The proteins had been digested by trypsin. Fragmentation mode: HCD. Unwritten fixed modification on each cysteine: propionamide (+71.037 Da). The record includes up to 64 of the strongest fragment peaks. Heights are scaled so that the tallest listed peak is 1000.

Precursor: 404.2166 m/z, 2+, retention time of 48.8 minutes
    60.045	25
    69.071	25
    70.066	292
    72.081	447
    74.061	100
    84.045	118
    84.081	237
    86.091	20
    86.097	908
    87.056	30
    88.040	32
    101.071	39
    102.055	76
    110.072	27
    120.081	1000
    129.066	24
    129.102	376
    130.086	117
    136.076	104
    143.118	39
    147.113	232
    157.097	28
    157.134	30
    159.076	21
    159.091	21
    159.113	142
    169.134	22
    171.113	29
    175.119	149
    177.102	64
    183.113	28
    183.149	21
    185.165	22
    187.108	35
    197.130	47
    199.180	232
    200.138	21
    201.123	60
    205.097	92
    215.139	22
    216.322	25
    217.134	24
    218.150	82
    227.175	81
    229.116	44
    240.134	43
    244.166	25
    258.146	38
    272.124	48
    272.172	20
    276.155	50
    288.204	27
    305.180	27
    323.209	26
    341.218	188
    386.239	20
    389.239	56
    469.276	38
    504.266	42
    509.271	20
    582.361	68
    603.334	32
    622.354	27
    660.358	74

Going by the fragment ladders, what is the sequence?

The precursor's neutral mass is 806.419 Da, given m/z 404.2166 and charge 2+.

y series, read from the C-terminus, beginning at water plus a proton (19.018):
y1 147.113: +128.095 = K
y2 276.155: +129.042 = E
y3 389.239: +113.084 = L/I
y4 504.266: +115.027 = D
y5 603.334: +99.068 = V
y6 660.358: +57.024 = G
Last y ion to whole peptide (MH+): 147.07 = F

Peptide match FGVDIEK; calc. mass 806.417 Da. The masses do not tell L from I, so that choice is not read from the ladders.

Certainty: 0.99
Interpreted peaks: immonium V at 72.081; immonium E-H2O at 84.045; immonium K-NH3 at 84.081; immonium L/I at 86.097; immonium D at 88.040; immonium E at 102.055; immonium F at 120.081; y1-H2O at 129.102; y1-NH3 at 130.086; y1 at 147.113; GV internal at 157.097; a2 at 177.102; DI-CO internal at 201.123; b2 at 205.097; DI internal at 229.116; y2-H2O at 258.146; GVD internal at 272.124; y2 at 276.155; y3 at 389.239; y4 at 504.266; y5 at 603.334; y6 at 660.358